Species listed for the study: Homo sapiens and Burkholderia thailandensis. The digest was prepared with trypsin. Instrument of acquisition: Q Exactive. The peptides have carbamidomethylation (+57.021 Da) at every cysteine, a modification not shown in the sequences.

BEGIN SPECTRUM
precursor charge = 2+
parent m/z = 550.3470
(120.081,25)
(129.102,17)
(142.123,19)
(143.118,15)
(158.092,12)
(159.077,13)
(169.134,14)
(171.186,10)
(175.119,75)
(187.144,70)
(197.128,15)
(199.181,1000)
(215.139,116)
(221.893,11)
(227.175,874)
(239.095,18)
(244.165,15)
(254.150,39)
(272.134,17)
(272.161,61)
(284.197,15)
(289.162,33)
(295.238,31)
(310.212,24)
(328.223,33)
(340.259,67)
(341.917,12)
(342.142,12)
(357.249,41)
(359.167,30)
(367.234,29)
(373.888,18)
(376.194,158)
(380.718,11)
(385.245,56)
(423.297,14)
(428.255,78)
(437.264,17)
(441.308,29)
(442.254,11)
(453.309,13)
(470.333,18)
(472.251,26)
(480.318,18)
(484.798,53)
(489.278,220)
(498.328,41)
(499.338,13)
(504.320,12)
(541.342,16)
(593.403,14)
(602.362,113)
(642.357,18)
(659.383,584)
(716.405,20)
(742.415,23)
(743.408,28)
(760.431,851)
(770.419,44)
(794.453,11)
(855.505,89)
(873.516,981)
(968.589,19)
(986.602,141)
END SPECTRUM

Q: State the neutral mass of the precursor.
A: The neutral mass is 1098.679 Da, from (m/z − 1.00728) × 2.

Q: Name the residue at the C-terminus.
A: Arginine, symbol R.

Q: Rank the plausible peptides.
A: ILLTGLLSNR 0.99

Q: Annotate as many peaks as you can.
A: 158.092 (y1-NH3), 159.077 (int. TG), 175.119 (y1), 187.144 (int. LT-CO), 197.128 (int. LT-H2O), 199.181 (a2), 215.139 (int. LT), 227.175 (b2), 254.150 (int. LTG-H2O), 272.134 (y2-NH3), 272.161 (int. LTG), 284.197 (int. GLL), 289.162 (y2), 310.212 (int. LLT-H2O), 328.223 (int. LLT), 340.259 (b3), 359.167 (y3-NH3), 376.194 (y3), 380.718 (y7++), 385.245 (int. LLTG), 423.297 (b4-H2O), 428.255 (y8-H2O++), 437.264 (y8++), 441.308 (b4), 470.333 (a5), 472.251 (y4-NH3), 480.318 (b5-H2O), 484.798 (y9-H2O++), 489.278 (y4), 498.328 (b5), 541.342 (precursor-H2O++), 593.403 (b6-H2O), 602.362 (y5), 642.357 (y6-NH3), 659.383 (y6), 742.415 (y7-H2O), 743.408 (y7-NH3), 760.431 (y7), 855.505 (y8-H2O), 873.516 (y8), 968.589 (y9-H2O), 986.602 (y9)

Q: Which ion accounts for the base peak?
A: The peak at m/z 199.181 is a2: the first 2 residues (IL), charge 1+, minus CO.

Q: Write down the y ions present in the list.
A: y1, y2, y3, y4, y5, y6, y7, y8 and y9.

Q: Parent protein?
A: Enoyl-[acyl-carrier-protein] reductase [NADH] (C7S16_1227, A0AAW9D396, Burkholderia thailandensis), residues 9 to 18.